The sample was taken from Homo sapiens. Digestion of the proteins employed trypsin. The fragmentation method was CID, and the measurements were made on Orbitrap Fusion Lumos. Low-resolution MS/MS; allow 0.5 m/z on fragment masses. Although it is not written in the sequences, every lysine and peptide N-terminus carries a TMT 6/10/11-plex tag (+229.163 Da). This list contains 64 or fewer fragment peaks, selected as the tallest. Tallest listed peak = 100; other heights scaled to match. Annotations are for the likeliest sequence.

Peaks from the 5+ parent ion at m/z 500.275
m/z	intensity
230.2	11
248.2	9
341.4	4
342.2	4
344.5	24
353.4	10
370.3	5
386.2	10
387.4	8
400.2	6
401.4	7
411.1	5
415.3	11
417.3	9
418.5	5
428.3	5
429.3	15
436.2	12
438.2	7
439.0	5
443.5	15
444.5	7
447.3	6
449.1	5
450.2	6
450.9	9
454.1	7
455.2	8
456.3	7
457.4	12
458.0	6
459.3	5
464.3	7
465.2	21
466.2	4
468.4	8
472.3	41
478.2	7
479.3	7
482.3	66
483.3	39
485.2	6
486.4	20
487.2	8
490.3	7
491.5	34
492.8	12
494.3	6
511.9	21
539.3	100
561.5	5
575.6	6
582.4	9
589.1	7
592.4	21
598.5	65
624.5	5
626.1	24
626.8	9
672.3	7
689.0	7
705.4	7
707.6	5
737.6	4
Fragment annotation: 511.9 = y7²⁺ | 626.1 = y9²⁺ | 598.5 = y14³⁺ | 490.3 = b2 | 705.4 = b4 | 539.3 = b7²⁺ | 415.3 = y2-H2O | 472.3 = b2-H2O
Sequence: FLSQPFQVAEVFTGHM[Oxidation]GK
Certainty: 90%
Other contenders: none close
Modifications: oxidation on M16
Calculated mass: 2496.3241 Da
Intensity explained: 32%
Cleavages seen: 5 of 17
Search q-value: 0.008
Species: Homo sapiens
Measured neutral mass: 2496.339 Da
Order taken from the database: F1-L2, S3-Q4, P5-Q7, V8-A9, E10-V11, F12-K18